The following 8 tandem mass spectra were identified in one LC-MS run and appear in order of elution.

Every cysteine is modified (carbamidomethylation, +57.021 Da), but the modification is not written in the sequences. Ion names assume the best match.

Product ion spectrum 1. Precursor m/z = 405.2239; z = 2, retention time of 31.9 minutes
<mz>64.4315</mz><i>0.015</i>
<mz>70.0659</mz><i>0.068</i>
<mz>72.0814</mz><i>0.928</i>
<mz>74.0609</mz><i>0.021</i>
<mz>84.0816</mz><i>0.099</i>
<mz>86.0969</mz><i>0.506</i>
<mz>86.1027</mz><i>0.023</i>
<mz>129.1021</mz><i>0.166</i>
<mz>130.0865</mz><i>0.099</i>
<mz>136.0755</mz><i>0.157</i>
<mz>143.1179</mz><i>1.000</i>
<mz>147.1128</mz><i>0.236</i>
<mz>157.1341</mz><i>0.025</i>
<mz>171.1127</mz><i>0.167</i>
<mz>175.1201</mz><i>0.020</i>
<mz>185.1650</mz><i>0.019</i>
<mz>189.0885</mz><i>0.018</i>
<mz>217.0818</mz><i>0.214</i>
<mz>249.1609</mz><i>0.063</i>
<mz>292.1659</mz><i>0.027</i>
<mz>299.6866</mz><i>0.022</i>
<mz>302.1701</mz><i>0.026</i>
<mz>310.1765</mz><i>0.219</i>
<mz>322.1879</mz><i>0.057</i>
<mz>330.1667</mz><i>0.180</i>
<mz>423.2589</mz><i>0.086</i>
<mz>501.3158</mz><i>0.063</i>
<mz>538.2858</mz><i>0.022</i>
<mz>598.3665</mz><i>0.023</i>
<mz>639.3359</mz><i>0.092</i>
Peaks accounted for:
| m/z | ion |
|---|---|
| 147.11 | y1 |
| 310.18 | y2 |
| 423.26 | y3 |
| 538.29 | y4 |
| 639.34 | y5 |
| 171.11 | b2 |
| 129.10 | y1-H2O |
| 130.09 | y1-NH3 |
| 292.17 | y2-H2O |
| 143.12 | a2 |
| 189.09 | internal-TD-CO |
| 217.08 | internal-TD |
| 330.17 | internal-TDL |
| 72.08 | immonium V |
| 74.06 | immonium T |
| 84.08 | immonium K-NH3 |
| 86.10 | immonium L/I |
| 136.08 | immonium Y |
Proposed sequence: AVTDLYK
Estimated probability: 0.99
PTMs: none
Elemental formula: C37H60N8O12
Protein: Polyketide cyclase/dehydrase (HYPDE_29938, N0B5Z0)

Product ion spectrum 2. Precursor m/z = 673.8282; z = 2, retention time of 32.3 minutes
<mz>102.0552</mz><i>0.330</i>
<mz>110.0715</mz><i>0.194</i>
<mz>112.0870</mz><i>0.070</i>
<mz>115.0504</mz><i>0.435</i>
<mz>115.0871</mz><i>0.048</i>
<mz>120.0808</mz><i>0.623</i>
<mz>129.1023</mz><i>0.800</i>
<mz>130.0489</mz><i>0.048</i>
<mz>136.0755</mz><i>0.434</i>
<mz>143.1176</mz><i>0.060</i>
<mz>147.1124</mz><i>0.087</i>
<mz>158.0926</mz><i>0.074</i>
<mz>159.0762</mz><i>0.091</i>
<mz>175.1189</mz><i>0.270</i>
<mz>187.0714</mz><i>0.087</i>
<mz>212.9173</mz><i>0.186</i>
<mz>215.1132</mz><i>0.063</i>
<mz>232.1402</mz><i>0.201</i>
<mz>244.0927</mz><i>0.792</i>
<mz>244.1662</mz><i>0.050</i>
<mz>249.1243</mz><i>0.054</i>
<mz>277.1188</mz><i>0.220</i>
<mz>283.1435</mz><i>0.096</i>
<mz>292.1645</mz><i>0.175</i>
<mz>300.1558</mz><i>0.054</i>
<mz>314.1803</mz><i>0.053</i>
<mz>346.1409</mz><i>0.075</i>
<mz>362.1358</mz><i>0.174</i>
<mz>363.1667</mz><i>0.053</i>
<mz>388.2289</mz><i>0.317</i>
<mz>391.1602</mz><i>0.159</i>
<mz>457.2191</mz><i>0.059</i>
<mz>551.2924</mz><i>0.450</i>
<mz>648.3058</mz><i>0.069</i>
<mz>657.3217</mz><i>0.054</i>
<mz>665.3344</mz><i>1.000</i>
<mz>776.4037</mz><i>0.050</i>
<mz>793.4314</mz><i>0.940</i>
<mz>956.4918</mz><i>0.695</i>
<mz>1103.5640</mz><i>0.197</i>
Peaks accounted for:
| m/z | ion |
|---|---|
| 175.12 | y1 |
| 232.14 | y2 |
| 388.23 | y4 |
| 551.29 | y5 |
| 665.33 | y6 |
| 793.43 | y7 |
| 956.49 | y8 |
| 1103.56 | y9 |
| 115.05 | b2 |
| 244.09 | b3 |
| 391.16 | b4 |
| 158.09 | y1-NH3 |
| 215.11 | y2-NH3 |
| 314.18 | y3-NH3 |
| 648.31 | y6-NH3 |
| 776.40 | y7-NH3 |
| 363.17 | a4 |
| 159.08 | internal-GE-CO |
| 187.07 | internal-GE |
| 249.12 | internal-EF-CO |
| 277.12 | internal-EF |
| 292.16 | internal-YK |
| 102.06 | immonium E |
| 112.09 | immonium R-NH3 |
| 120.08 | immonium F |
| 136.08 | immonium Y |
Proposed sequence: GGEFYKNYGVGR
Estimated probability: 0.99
PTMs: none
Elemental formula: C61H87N17O18
Protein: NADH dehydrogenase (Quinone) (HYPDE_35918, N0BFG3)

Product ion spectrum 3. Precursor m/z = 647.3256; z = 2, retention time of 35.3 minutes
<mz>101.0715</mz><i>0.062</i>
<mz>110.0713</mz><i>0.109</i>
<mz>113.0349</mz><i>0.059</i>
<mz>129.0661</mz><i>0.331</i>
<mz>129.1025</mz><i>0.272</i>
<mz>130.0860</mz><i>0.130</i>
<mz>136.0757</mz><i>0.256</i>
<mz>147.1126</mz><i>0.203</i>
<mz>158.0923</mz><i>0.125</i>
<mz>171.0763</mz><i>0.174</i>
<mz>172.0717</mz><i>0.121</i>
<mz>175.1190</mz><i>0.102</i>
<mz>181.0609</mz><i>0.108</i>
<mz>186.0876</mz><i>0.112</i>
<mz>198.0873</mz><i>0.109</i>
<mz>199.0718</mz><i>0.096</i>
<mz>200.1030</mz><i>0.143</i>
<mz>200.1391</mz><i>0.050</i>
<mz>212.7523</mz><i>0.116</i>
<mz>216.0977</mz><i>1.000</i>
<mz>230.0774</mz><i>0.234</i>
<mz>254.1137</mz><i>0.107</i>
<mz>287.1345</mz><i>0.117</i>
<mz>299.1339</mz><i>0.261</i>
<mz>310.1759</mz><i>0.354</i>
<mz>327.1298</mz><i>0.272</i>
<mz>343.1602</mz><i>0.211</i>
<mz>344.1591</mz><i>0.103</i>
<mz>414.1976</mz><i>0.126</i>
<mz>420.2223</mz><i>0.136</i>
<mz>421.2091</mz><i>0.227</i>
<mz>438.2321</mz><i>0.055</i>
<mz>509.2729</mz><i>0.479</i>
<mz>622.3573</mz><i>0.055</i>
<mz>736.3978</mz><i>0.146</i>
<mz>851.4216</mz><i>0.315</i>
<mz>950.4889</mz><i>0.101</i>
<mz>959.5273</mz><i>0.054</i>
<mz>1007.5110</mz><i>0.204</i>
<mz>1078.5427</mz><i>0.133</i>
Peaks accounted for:
| m/z | ion |
|---|---|
| 147.11 | y1 |
| 310.18 | y2 |
| 438.23 | y3 |
| 509.27 | y4 |
| 622.36 | y5 |
| 736.40 | y6 |
| 851.42 | y7 |
| 950.49 | y8 |
| 1007.51 | y9 |
| 1078.54 | y10 |
| 216.10 | b2 |
| 287.13 | b3 |
| 344.16 | b4 |
| 129.10 | y1-H2O |
| 130.09 | y1-NH3 |
| 420.22 | y3-H2O |
| 421.21 | y3-NH3 |
| 198.09 | b2-H2O |
| 199.07 | b2-NH3 |
| 327.13 | b4-NH3 |
| 129.07 | internal-AG |
| 158.09 | internal-NA-CO |
| 186.09 | internal-NA |
| 200.10 | internal-AQ |
| 230.08 | internal-DN |
| 343.16 | internal-DNI |
| 414.20 | internal-DNIA |
| 101.07 | immonium Q |
| 136.08 | immonium Y |
Proposed sequence: TNAGVDNIAQYK
Estimated probability: 0.99
PTMs: none
Elemental formula: C55H88N16O20
Protein: Putative proteasome-type protease (SAMN04488557_3095, A0A1I7NRR3)

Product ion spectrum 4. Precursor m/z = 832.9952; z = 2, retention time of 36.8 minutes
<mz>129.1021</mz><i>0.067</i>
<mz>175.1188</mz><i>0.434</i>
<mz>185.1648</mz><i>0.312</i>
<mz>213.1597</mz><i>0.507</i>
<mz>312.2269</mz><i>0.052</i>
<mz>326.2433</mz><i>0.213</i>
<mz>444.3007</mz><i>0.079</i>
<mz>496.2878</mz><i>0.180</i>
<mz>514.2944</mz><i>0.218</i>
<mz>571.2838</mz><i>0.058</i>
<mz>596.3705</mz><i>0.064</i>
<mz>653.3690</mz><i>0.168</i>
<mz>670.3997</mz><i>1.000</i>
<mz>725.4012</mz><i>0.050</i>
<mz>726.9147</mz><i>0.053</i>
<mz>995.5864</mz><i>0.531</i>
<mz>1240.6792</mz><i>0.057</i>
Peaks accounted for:
| m/z | ion |
|---|---|
| 175.12 | y1 |
| 444.30 | y3 |
| 670.40 | y5 |
| 1240.68 | y11 |
| 726.91 | y13(2+) |
| 213.16 | b2 |
| 326.24 | b3 |
| 596.37 | b6 |
| 995.59 | b10 |
| 653.37 | y5-NH3 |
| 185.16 | a2 |
| 496.29 | internal-PEIR |
Proposed sequence: VILVGNVGKDPEIRR
Estimated probability: 0.99
PTMs: none
Elemental formula: C73H129N23O21

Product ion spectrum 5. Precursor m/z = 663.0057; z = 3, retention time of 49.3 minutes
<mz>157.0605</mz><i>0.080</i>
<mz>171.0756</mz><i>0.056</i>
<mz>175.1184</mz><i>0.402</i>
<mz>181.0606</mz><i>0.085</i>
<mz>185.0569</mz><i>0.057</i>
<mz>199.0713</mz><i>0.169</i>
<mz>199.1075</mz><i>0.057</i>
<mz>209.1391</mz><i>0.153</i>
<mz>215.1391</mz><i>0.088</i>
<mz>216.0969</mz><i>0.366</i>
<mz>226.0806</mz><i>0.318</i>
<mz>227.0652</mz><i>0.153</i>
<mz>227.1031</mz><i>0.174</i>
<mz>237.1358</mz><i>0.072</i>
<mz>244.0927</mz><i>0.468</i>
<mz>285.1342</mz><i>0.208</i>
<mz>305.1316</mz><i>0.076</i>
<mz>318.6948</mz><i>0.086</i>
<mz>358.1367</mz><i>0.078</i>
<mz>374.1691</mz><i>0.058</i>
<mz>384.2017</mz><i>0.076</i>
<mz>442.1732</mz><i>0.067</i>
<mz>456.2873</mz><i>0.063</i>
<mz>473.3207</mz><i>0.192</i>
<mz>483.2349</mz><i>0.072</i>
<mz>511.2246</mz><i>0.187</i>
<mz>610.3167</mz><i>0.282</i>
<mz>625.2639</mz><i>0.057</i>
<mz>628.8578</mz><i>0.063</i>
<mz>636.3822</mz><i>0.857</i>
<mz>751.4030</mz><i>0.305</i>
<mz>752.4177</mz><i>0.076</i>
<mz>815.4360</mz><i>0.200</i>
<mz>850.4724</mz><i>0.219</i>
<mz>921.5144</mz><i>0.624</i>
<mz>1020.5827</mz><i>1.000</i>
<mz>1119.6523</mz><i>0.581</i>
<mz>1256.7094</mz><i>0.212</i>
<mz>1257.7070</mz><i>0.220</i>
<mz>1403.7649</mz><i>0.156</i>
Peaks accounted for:
| m/z | ion |
|---|---|
| 175.12 | y1 |
| 473.32 | y4 |
| 636.38 | y5 |
| 318.69 | y5(2+) |
| 751.40 | y6 |
| 815.44 | y14(2+) |
| 244.09 | b2 |
| 358.14 | b3 |
| 456.29 | y4-NH3 |
| 226.08 | b2-H2O |
| 227.07 | b2-NH3 |
| 216.10 | a2 |
| 209.14 | internal-HV-CO |
| 237.14 | internal-HV |
| 285.13 | internal-FH |
| 384.20 | internal-FHV |
Proposed sequence: NENPDFHVVAIDYGLKR
Estimated probability: 0.90
PTMs: none
Elemental formula: C89H135N25O27
Protein: Carbamoyl phosphate synthase small chain (carA, A0A1I7NWN0)

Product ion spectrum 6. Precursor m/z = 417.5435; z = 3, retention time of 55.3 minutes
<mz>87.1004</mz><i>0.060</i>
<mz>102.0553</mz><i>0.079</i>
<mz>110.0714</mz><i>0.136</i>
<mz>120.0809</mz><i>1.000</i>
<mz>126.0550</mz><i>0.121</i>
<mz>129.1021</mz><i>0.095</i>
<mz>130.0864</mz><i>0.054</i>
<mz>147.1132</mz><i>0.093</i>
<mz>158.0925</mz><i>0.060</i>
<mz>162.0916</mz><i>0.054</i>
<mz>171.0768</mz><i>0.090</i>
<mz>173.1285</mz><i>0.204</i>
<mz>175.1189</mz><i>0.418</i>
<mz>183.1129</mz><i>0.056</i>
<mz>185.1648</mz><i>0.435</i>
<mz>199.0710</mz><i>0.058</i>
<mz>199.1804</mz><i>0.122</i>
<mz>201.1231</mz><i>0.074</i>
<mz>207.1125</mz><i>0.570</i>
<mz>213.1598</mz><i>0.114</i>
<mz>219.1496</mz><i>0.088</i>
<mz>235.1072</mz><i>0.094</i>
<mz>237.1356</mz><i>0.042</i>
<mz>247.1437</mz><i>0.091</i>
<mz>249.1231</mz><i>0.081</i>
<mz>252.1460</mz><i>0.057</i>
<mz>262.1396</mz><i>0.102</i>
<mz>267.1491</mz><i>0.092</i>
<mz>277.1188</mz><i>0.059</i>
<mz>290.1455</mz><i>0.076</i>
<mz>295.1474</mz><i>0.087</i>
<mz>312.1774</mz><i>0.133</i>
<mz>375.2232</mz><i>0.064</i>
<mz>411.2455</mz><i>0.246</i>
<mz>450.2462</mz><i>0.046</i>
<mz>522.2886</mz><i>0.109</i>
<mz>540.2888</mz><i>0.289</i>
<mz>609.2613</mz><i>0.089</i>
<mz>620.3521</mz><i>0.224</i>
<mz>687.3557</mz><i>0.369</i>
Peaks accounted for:
| m/z | ion |
|---|---|
| 175.12 | y1 |
| 312.18 | y2 |
| 411.25 | y3 |
| 540.29 | y4 |
| 687.36 | y5 |
| 158.09 | y1-NH3 |
| 295.15 | y2-NH3 |
| 199.07 | b2-H2O |
| 102.06 | a1 |
| 173.13 | internal-SL-CO |
| 183.11 | internal-SL-H2O |
| 201.12 | internal-SL |
| 207.11 | internal-SF-CO |
| 235.11 | internal-SF |
| 237.14 | internal-VH |
| 249.12 | internal-FE-CO |
| 277.12 | internal-FE |
| 110.07 | immonium H |
| 120.08 | immonium F |
Proposed sequence: ESLSFFEVHR
Estimated probability: 0.99
PTMs: none
Elemental formula: C57H83N15O17
Protein: Phospho-2-dehydro-3-deoxyheptonate aldolase (SAMN04488557_4138, A0A1I7NWV3)

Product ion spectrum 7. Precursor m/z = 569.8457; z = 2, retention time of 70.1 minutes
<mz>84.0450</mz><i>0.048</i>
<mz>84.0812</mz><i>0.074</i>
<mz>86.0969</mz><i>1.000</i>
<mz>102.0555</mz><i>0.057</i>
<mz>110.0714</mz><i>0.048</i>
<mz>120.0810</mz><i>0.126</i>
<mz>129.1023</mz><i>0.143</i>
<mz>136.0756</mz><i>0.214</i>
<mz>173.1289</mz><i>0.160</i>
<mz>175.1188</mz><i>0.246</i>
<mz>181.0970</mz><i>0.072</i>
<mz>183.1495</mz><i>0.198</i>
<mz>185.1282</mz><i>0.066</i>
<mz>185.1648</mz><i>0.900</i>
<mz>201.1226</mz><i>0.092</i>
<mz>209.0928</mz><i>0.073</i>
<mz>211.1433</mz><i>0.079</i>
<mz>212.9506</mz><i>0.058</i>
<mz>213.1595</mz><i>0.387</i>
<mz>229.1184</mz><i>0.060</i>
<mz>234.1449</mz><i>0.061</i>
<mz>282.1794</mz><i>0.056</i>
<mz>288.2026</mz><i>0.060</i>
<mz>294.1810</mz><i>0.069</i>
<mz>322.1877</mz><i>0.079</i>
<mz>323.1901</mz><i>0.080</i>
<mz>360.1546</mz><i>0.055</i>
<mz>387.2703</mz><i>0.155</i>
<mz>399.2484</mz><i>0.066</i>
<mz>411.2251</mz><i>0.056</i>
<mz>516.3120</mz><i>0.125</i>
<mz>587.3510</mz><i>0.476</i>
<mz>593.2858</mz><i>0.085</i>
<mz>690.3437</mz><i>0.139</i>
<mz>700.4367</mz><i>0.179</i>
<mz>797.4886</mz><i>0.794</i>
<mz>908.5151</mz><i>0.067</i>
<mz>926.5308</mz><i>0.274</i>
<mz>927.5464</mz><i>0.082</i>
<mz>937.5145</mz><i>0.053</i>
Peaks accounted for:
| m/z | ion |
|---|---|
| 175.12 | y1 |
| 288.20 | y2 |
| 387.27 | y3 |
| 516.31 | y4 |
| 587.35 | y5 |
| 294.18 | y5(2+) |
| 700.44 | y6 |
| 797.49 | y7 |
| 399.25 | y7(2+) |
| 926.53 | y8 |
| 213.16 | b2 |
| 908.52 | y8-H2O |
| 185.16 | a2 |
| 183.15 | internal-PI-CO |
| 185.13 | internal-IA |
| 201.12 | internal-VE-CO |
| 211.14 | internal-PI |
| 229.12 | internal-VE |
| 282.18 | internal-PIA |
| 411.23 | internal-EPIA |
| 84.05 | immonium E-H2O |
| 86.10 | immonium L/I |
| 102.06 | immonium E |
Proposed sequence: LVEPIAEVLR
Estimated probability: 0.99
PTMs: none
Elemental formula: C52H91N13O15
Protein: Anthranilate phosphoribosyltransferase (trpD, A0A1I7NWD1)

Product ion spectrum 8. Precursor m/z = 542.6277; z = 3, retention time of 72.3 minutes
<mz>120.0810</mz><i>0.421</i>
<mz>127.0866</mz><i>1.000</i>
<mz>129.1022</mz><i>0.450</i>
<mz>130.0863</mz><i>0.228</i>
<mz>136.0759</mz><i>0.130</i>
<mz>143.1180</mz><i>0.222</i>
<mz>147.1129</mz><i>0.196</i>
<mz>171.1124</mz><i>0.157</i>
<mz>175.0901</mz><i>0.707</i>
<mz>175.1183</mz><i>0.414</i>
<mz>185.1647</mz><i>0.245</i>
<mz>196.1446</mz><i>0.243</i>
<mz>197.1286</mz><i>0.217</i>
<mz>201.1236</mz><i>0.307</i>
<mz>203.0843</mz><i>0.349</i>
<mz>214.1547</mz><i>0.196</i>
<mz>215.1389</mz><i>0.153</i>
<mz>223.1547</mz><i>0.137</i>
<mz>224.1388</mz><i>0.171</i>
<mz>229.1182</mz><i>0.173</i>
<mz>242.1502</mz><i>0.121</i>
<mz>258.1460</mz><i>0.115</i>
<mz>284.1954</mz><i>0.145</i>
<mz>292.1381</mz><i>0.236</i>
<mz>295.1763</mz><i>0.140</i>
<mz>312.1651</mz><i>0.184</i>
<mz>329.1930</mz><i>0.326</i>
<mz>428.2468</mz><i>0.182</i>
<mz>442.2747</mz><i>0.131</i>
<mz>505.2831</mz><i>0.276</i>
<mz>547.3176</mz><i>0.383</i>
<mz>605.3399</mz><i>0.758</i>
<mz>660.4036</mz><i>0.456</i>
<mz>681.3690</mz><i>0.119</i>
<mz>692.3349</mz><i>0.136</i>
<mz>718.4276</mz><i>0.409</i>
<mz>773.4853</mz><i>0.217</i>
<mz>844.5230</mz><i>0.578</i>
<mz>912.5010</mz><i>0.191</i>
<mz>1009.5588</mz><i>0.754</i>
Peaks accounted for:
| m/z | ion |
|---|---|
| 175.12 | y1 |
| 329.19 | y3 |
| 442.27 | y4 |
| 605.34 | y5 |
| 718.43 | y6 |
| 428.25 | y7(2+) |
| 912.50 | y8 |
| 1009.56 | y9 |
| 505.28 | y9(2+) |
| 203.08 | b2 |
| 312.17 | y3-NH3 |
| 175.09 | a2 |
| 143.12 | internal-LG-CO |
| 171.11 | internal-LG |
| 284.20 | internal-LGI |
| 292.14 | internal-PGH |
| 681.37 | internal-PGHIYL |
| 136.08 | immonium Y |
Proposed sequence: AMLGIMPGHIYLPGR
Estimated probability: 0.99
PTMs: none
Elemental formula: C74H120N20O17S2
Probable co-eluting peptide: QLAILTAISR (2+, m/z 543.34): b2 242.15, y5 547.32, y6 660.40, y7 773.49, y8 844.52

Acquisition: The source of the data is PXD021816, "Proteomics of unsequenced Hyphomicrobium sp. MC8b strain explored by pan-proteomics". The biological material was derived from Hyphomicrobium sp. MC8b. Differential label-free shotgun proteomics of the unsequenced dichloromethane-degrading bacterium Hyphomicrobium sp. MC8b grown with dichloromethane or methanol as sole carbon source (five biological replicates each in the study), searched against a pan-proteome database of 13 Hyphomicrobium genomes. The aim was to identify proteins needed for dichloromethane degradation, notably the DcmA dehalogenase. Experimental condition: strain: MC8b; material: cells; medium: mineral minimal medium; time: exponential phase; genome: PRJEB40967. The proteins underwent trypsin digestion. Data were collected on Q Exactive HF.